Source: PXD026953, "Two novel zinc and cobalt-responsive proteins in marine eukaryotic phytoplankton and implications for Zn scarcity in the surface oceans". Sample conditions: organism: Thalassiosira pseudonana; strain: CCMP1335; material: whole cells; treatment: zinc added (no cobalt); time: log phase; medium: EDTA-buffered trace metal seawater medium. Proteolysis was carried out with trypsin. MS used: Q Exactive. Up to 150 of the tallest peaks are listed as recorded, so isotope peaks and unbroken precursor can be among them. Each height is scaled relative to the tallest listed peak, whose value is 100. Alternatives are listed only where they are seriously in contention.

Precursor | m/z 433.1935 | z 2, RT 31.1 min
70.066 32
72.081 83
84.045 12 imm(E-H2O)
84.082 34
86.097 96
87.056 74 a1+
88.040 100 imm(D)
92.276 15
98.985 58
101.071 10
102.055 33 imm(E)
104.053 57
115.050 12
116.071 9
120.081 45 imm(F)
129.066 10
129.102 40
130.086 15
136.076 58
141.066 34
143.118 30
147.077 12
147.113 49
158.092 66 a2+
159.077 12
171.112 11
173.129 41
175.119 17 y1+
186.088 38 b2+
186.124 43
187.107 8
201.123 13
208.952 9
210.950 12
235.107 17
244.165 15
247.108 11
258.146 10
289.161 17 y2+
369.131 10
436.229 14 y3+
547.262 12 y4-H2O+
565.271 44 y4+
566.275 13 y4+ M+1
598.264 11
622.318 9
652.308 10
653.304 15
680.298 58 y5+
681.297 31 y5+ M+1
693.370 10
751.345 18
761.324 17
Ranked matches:
#1 NADEFNR	very high, 99%
Formula: C35H52N12O14; Theoretical neutral mass: 864.3726 Da; Intensity explained: 38%; Bond coverage: 5 of 6; Residues whose order the peaks leave open: N1-A2